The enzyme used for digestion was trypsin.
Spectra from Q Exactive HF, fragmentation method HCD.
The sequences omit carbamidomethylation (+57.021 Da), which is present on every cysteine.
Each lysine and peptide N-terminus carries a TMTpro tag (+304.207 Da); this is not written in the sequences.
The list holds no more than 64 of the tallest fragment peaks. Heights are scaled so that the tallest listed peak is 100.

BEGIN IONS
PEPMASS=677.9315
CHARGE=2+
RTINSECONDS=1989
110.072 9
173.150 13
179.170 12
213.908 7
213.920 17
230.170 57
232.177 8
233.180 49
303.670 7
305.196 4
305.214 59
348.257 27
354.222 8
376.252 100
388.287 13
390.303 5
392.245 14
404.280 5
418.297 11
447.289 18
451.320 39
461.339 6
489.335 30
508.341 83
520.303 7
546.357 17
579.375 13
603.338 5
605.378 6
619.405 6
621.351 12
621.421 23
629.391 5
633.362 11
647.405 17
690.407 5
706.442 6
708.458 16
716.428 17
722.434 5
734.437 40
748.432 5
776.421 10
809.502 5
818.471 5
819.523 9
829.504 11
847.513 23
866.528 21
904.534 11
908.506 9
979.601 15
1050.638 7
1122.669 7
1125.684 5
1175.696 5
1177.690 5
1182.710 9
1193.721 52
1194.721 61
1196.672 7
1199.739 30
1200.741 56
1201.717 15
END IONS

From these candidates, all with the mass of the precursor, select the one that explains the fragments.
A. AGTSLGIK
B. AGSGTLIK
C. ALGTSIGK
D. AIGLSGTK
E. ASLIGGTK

Option C. For the b and y ions, the match counts are 7 for A, 5 for B, 13 for C, 8 for D and 4 for E.

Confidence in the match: near certain
Labelled peaks: 305.214 cleaved tag, 348.257 a1, 376.252 b1, 451.320 y1, 461.339 a2, 489.335 b2, 508.341 y2, 546.357 b3, 619.405 a4, 621.421 y3, 629.391 b4-H2O, 647.405 b4, 706.442 a5, 708.458 y4, 716.428 b5-H2O, 734.437 b5, 809.502 y5, 819.523 a6, 829.504 b6-H2O, 847.513 b6, 866.528 y6, 904.534 b7